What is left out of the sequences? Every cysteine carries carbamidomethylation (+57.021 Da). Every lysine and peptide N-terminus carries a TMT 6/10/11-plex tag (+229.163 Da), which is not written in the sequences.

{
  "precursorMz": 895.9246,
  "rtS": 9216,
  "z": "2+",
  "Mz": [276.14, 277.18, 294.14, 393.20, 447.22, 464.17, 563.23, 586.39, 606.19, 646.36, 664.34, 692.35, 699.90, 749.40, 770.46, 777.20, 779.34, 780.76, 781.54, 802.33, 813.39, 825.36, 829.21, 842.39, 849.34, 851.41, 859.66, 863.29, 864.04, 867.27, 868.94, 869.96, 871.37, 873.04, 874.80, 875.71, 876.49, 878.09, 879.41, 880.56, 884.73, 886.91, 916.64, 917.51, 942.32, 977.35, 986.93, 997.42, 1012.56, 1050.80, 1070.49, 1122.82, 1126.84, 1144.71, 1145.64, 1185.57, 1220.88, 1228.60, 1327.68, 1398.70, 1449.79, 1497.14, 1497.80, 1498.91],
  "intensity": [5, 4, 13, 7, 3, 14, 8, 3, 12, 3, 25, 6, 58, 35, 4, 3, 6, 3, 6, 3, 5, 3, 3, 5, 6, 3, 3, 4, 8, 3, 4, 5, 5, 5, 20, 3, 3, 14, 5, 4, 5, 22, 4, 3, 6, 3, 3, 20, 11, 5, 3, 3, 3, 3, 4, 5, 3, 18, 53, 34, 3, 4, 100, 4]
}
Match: NYVDQYSEVAVQM[Oxidation], probability 99%
Precursor mass error: -2.7 ppm
Share of listed intensity explained: 50%
Bonds covered: 9 of 12
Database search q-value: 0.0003
From protein: Prosaposin (Psap, P10960)
Termini: one end was not made by the enzyme
Order taken from the database: N1-V3, Q12-M13
Matched peaks: y2-H2O+ = 276.14 | y2+ = 294.14 | y3+ = 393.20 | y4-NH3+ = 447.22 | y4+ = 464.17 | y5+ = 563.23 | b3+ = 606.19 | y6+ = 692.35 | y7+ = 779.34 | b5+ = 849.34 | parent-H2O++ = 886.91 | b6+ = 1012.56 | y9+ = 1070.49 | y10+ = 1185.57 | b8+ = 1228.60 | b9+ = 1327.68 | b10+ = 1398.70 | b11+ = 1497.80 | b11+ iso1 = 1498.91

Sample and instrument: The origin of the sample is Rattus norvegicus. Conditions of this sample: strain: Han Wistar (RjHan:WI); time: 12 weeks on diet; diet: CDAA and CSAA animals mixed in one TMT plex. The proteins were cleaved with trypsin. Precursors were fragmented using CID; instrument: Orbitrap Fusion Lumos. Fragment tolerance: 0.5 m/z.